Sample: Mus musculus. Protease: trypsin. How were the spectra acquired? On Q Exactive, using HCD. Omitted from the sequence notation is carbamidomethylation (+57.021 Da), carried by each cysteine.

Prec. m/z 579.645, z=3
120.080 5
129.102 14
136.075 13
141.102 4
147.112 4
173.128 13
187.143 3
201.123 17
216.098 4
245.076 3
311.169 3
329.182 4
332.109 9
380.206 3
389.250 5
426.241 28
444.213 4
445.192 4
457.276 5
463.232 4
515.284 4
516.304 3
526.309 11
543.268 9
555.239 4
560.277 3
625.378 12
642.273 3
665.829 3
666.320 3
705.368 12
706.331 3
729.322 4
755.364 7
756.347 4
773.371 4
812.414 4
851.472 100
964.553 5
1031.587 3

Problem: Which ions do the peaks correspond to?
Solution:
mz,ion
129.102,y1-H2O
147.112,y1
173.128,a2
201.123,b2
216.098,NT internal
245.076,ED internal
311.169,LNT-H2O internal
329.182,LNT internal
332.109,SED internal
380.206,HK[GG] internal
389.250,y2
426.241,y6++
445.192,b4
463.232,PEVH internal
526.309,y3
625.378,y4
665.829,b12-H2O++
666.320,b12-NH3++
705.368,PEVHK[GG] internal
773.371,b7
812.414,y13++
851.472,y6
964.553,y7

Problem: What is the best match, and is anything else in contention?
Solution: LSEDLNTIPEVHK[GG]K, probability 0.99